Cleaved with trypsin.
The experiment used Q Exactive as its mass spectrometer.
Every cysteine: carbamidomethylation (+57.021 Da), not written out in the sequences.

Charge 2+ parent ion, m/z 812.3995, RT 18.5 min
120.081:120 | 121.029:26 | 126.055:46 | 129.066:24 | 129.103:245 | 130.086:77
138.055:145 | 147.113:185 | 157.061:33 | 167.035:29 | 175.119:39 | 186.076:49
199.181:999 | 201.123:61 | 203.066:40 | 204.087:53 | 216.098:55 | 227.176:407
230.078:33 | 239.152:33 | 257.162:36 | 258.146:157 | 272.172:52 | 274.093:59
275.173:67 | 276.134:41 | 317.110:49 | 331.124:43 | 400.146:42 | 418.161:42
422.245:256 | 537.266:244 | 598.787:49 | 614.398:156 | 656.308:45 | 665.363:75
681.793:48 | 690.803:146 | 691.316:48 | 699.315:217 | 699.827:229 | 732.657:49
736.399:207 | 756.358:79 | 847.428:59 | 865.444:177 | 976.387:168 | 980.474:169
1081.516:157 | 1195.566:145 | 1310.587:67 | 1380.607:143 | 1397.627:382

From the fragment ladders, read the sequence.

The 2+ precursor at m/z 812.3995 corresponds to a neutral mass of 1622.784 Da.

y-ion ladder, read starting at the C-terminus, from H2O plus a proton (19.018):
y1 147.113: +128.095 = K
y2 275.173: +128.060 = Q
y3 422.245: +147.072 = F
y4 537.266: +115.021 = D
y5 665.363: +128.097 = K
y6 736.399: +71.036 = A
y7 865.444: +129.045 = E
y8 980.474: +115.030 = D
y9 1081.516: +101.042 = T
y10 1195.566: +114.050 = N
y11 1310.587: +115.021 = D
y12 1397.627: +87.040 = S
Intact peptide (MH+) less the final y ion: 226.16 = possibly L/I + L/I

From these steps alone: {226.16}SDNTDEAKDFQK.

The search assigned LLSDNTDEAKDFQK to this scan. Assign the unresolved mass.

Gap 226.16 -> LL (226.168)
The peptide's calculated mass is 1622.779 Da.

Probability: 99%
Peak annotations:
- 120.081: immonium F
- 129.103: y1-H2O
- 130.086: y1-NH3
- 147.113: y1
- 199.181: a2
- 201.123: int(LS)
- 203.066: int(SD)
- 216.098: int(NT)
- 227.176: b2
- 230.078: int(DN)
- 257.162: y2-H2O
- 258.146: y2-NH3
- 275.173: y2
- 276.134: int(FQ)
- 317.110: int(SDN)
- 331.124: int(DNT)
- 418.161: int(SDNT)
- 422.245: y3
- 537.266: y4
- 665.363: y5
- 690.803: y12-NH3^2
- 699.315: y12^2
- 736.399: y6
- 847.428: y7-H2O
- 865.444: y7
- 980.474: y8
- 1081.516: y9
- 1195.566: y10
- 1310.587: y11
- 1380.607: y12-NH3
- 1397.627: y12